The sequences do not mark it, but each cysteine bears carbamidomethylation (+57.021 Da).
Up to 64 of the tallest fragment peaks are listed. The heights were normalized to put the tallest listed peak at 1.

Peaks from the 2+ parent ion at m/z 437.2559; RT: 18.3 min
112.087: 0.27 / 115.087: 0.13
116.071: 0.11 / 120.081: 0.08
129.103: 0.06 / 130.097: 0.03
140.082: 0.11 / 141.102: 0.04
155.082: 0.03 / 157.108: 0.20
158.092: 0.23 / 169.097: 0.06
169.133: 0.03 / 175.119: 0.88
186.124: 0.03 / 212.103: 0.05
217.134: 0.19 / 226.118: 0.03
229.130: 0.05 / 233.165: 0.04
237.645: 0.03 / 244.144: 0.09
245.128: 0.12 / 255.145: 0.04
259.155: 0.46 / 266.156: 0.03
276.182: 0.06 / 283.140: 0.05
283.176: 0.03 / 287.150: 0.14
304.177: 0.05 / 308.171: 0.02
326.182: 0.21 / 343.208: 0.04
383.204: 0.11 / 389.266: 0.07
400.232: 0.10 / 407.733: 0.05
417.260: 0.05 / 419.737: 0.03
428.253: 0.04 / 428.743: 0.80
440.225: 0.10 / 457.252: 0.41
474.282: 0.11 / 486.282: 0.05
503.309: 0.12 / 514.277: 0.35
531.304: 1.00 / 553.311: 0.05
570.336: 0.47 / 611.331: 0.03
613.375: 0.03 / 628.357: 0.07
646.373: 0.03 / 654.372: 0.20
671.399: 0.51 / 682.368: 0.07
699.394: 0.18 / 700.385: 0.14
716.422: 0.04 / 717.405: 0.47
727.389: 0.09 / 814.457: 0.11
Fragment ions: 175.119 = y1; 343.208 = y3; 400.232 = y4; 457.252 = y5; 229.130 = y5^2+; 570.336 = y6; 717.405 = y7; 304.177 = b2; 417.260 = b3; 474.282 = b4; 237.645 = b4^2+; 531.304 = b5; 266.156 = b5^2+; 628.357 = b6; 699.394 = b7; 157.108 = y1-H2O; 158.092 = y1-NH3; 326.182 = y3-NH3; 383.204 = y4-NH3; 440.225 = y5-NH3; 553.311 = y6-NH3; 287.150 = b2-NH3; 514.277 = b5-NH3; 611.331 = b6-NH3; 682.368 = b7-NH3; 276.182 = a2; 389.266 = a3; 503.309 = a5; 671.399 = a7; 428.253 = precursor-H2O^2+; 428.743 = precursor-NH3^2+; 141.102 = int PA-CO; 155.082 = int GP; 169.097 = int PA; 212.103 = int GGP; 226.118 = int GPA; 283.140 = int GGPA; 112.087 = immonium R-NH3; 120.081 = immonium F
Proposed peptides:
#1 RFLGGPAR	99%
Modified residues: none | Formula: C39H64N14O9 | Precursor error: -0.9 ppm | Explained intensity: 77% | Neutral mass: 872.497 Da | Residues whose order the peaks leave open: none

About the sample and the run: Spectra were acquired by HCD fragmentation. Material: synthetic peptides.